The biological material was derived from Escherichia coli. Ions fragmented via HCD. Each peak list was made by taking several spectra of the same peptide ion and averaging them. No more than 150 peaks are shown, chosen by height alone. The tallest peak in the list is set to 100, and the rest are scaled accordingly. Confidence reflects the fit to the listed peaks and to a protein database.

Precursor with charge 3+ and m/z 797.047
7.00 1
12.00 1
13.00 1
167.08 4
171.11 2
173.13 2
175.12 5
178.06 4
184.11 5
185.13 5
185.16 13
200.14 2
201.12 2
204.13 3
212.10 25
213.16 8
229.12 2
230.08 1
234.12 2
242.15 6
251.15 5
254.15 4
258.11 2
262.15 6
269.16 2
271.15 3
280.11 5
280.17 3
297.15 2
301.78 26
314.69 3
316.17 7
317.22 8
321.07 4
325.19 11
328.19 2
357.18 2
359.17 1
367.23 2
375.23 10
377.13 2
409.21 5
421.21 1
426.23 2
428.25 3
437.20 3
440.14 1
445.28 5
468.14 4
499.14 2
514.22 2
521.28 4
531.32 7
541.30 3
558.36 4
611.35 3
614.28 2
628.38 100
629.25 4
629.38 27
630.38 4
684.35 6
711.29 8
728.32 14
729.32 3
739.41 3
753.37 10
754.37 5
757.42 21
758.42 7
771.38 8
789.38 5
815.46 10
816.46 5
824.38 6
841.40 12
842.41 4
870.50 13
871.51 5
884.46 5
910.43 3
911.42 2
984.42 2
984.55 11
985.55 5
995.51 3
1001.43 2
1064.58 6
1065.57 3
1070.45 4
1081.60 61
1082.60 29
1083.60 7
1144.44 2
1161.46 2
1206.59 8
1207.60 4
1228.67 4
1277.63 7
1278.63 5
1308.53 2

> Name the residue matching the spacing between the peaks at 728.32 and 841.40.
The observed gap, 113.08, agrees with the residue mass of leucine or isoleucine (L/I), 113.08.

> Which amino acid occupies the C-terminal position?
R (arginine).

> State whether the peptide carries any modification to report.
Yes, record carbamidomethylation on C9 and carbamidomethylation on C10.

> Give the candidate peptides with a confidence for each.
* IVDNGDNIC(cam)C(cam)FPNLEPGVISR (secure)

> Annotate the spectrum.
y6 628.38; y10 1081.60; y10 isotope 1082.60; y6 isotope 629.38; int. PN 212.10; y7 757.42; b7 728.32; a2 185.16; y8 870.50; b8 841.40; y9 984.55; int. PNL 325.19; y3 375.23; b2 213.16; b7-NH3 711.29; y5 531.32; y10 2nd isotope 1083.60; y7 isotope 758.42; y10-NH3 1064.58; b8-NH3 824.38; y2 262.15; y1 175.12; int. PN-CO 184.11; y9 isotope 985.55; y8 isotope 871.51; y11 1228.67; int. C(cam)C(cam) 321.07; y6 2nd isotope 630.38; int. PGV 254.15; b8 isotope 842.41; int. C(cam)C(cam)F 468.14; b7 isotope 729.32; y6-NH3 611.35; y10-NH3 isotope 1065.57; y6++ 314.69; y10++ 541.30; y7-H2O 739.41; b6 614.28; b10 1161.46; int. NLE 357.18; b3 328.19; int. PGVI 367.23; b11 1308.53; int. IS-CO 173.13; b9 1001.43; b10-NH3 1144.44; int. IS 201.12; int. FPN 359.17; int. DN 230.08

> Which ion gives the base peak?
You are looking at y6 at m/z 628.38, which corresponds to the last 6 residues (PGVISR), charge 1+.